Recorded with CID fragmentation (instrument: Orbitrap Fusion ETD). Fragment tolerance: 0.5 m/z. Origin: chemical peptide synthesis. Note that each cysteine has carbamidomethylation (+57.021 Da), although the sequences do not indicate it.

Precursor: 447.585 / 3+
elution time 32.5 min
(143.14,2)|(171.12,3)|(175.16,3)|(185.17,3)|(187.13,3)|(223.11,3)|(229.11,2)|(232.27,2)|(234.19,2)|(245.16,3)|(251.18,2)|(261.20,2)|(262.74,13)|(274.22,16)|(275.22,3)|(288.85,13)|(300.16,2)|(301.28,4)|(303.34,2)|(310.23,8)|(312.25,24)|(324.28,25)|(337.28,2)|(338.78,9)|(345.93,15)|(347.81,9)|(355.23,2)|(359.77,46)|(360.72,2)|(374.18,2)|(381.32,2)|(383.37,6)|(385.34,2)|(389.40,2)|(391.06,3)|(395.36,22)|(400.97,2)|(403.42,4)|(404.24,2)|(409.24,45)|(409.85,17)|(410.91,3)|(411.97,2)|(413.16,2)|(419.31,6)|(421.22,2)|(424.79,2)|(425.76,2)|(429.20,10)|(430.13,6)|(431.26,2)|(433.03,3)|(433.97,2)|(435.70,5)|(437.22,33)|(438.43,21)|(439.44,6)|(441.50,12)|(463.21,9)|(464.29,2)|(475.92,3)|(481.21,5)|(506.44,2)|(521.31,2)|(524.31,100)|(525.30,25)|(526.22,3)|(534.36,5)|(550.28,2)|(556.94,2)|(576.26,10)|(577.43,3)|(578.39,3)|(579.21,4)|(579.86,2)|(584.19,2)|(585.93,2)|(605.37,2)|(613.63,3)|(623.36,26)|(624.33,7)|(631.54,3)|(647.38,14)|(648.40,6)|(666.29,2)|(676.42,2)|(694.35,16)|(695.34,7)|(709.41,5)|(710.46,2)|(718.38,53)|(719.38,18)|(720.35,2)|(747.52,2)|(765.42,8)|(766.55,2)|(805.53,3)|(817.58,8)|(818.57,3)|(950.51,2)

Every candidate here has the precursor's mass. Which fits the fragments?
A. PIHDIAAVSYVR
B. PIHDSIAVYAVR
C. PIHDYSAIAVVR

A (PIHDIAAVSYVR). The b and y ions that match come to 24 for A, 10 for B and 11 for C.

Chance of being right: 0.99
Marked peaks: 524.31 = y4 | 718.38 = b7 | 359.77 = b7^2+ | 409.24 = b8^2+ | 437.22 = y3 | 623.36 = y5 | 324.28 = b6^2+ | 525.30 = y4 isotope | 312.25 = y5^2+ | 719.38 = b7 isotope | 274.22 = y2 | 694.35 = y6 | 647.38 = b6 | 288.85 = b5^2+ | 262.74 = y4^2+ | 576.26 = b5 | 463.21 = b4 | 347.81 = y6^2+ | 338.78 = y6-18^2+ | 817.58 = b8 | 765.42 = y7 | 624.33 = y5 isotope | 695.34 = y6 isotope | 383.37 = y7^2+ | 648.40 = b6 isotope | 534.36 = b10^2+ | 577.43 = b5 isotope | 175.16 = y1 | 818.57 = b8 isotope | 605.37 = y5-18 | 766.55 = y7 isotope | 464.29 = b4 isotope